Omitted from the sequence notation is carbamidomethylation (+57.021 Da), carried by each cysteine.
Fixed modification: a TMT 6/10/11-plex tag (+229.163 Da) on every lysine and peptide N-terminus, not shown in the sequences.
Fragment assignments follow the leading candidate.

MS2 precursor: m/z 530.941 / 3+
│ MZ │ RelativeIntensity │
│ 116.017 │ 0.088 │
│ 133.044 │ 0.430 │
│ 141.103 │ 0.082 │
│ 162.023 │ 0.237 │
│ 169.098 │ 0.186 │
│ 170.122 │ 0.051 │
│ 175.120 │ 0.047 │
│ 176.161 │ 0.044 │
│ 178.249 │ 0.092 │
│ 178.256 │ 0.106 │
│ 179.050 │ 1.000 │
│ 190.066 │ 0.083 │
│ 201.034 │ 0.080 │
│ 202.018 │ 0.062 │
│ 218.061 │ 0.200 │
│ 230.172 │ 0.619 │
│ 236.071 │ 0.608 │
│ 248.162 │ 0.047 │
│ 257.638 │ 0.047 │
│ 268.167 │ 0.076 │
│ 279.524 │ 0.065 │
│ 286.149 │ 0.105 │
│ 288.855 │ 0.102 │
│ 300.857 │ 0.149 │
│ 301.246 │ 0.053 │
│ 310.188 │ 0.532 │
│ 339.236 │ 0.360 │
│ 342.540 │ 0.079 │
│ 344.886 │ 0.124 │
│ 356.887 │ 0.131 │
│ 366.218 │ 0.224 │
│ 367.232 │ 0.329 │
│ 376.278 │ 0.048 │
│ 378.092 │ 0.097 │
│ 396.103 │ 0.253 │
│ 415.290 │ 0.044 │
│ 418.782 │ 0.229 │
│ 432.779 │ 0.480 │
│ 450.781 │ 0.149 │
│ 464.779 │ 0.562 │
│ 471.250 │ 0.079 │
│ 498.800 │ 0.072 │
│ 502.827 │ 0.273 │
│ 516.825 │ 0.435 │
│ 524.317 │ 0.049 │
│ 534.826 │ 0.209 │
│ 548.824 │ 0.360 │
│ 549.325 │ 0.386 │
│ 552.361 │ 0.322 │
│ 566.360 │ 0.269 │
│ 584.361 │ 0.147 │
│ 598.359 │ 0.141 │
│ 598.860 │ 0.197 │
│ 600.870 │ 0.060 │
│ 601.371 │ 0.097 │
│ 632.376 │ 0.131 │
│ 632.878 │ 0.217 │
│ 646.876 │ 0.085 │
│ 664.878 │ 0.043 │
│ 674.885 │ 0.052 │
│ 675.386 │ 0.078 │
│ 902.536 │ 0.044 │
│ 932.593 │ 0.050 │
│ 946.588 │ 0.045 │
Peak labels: 179.050 -> y(1), 236.071 -> y(2), 396.103 -> y(3), 367.232 -> b(1), 257.638 -> b(2)^2, 286.149 -> b(3)^2, 464.779 -> b(4)^2, 548.824 -> b(6)^2, 598.359 -> b(7)^2, 218.061 -> y(2)-18, 378.092 -> y(3)-18, 339.236 -> a(1), 268.167 -> int. PAV, 133.044 -> C(cam) immonium, 230.172 -> cleaved tag, 549.325 -> b(6)^2 13C, 598.860 -> b(7)^2 13C
Likeliest peptide: HM[+15.9949]GKPAVCGC
Probability correct: 0.99
Lower-ranked matches: none found
Modified residues: oxidation on M2; Share of listed intensity explained: 48%; Bond coverage: 8 of 9; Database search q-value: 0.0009; Neutral mass: 1589.801 Da; Residues the ladder does not order: P5-A6

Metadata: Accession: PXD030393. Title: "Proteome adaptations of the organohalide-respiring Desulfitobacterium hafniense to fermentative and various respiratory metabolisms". This sample is of Desulfitobacterium hafniense DCB-2 origin. Sample conditions: strain: DCB-2; material: cells; extract: OFF-Gel peptide fraction; fraction: 12. Protein cleavage by trypsin. Acquisition details: instrument Orbitrap Fusion Lumos, fragmentation HCD.